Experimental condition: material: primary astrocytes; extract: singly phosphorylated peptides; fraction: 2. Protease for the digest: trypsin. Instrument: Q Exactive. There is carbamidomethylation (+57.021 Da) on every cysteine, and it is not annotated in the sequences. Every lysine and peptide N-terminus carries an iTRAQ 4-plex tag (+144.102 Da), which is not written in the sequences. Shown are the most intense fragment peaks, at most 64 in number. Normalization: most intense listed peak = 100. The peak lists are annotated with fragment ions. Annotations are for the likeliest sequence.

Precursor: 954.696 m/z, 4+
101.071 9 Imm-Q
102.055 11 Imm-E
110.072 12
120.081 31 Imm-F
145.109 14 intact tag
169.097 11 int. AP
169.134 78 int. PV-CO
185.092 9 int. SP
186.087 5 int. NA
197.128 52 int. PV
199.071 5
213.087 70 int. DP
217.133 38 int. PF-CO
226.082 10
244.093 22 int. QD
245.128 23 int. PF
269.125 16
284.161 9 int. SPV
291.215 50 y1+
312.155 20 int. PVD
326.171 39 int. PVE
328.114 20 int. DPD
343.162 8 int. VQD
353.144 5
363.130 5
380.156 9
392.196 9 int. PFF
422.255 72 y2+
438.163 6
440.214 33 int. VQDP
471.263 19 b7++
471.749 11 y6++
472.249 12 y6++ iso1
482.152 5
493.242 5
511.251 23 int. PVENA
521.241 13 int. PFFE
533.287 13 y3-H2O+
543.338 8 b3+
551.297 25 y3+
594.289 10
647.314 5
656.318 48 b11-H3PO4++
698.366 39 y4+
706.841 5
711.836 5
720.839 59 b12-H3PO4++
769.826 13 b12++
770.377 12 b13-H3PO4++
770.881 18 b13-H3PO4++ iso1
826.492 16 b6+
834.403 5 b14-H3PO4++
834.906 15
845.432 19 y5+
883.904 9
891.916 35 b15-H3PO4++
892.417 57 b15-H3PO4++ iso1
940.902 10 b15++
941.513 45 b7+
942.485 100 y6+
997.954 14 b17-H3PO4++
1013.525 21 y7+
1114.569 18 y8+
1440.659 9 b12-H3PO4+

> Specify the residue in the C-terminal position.
Lysine, written K.

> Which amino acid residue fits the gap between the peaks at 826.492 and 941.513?
The two peaks differ by 115.021; this matches aspartate (D), residue mass 115.027.

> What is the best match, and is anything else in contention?
  LERSPVDES[Phospho]GDEVQDPDVPVENATAPFFEMK [99%]

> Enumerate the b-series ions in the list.
b3, b6, b7, b12 and b15.

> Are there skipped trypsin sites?
1 in total, after R3.

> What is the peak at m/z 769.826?
The peak at m/z 769.826 is b12++: the first 12 residues (LERSPVDESGDE), charge 2+.